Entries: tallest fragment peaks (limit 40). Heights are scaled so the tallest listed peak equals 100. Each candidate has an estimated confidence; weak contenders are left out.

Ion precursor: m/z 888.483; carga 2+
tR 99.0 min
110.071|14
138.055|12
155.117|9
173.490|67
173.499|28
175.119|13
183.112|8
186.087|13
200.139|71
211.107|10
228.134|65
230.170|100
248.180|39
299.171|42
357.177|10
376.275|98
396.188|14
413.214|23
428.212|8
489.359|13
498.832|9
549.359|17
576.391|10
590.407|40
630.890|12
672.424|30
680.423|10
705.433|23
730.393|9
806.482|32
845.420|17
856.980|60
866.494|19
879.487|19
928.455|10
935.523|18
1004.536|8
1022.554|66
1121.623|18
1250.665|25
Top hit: NLANIEVSETDTIK[TMT6plex] (0.99)
Modifications: a TMT 6/10/11-plex tag on K14 | Backbone bonds with an ion: 12 of 13 | Residues whose order the peaks leave open: N1-L2
Explained peaks:
tag ion	230.170
y1+	376.275
a2+	200.139
y7+	1022.554
b2+	228.134
b3+	299.171
y3+	590.407
y5+	806.482
y9+	1250.665
y4+	705.433
b4+	413.214
y8+	1121.623
y6+	935.523
b4-NH3+	396.188
int AN	186.087
y2+	489.359
b2-NH3+	211.107
int NIE	357.177
y11-H2O++	730.393
int ANIE	428.212
y7-H2O+	1004.536

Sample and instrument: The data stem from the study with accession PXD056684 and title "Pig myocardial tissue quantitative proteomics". Organism of origin: Sus scrofa domesticus. Conditions of this sample: strain: Large White; material: myocardial tissue. Digestion was done with trypsin. Spectra from Orbitrap Fusion, fragmentation method HCD.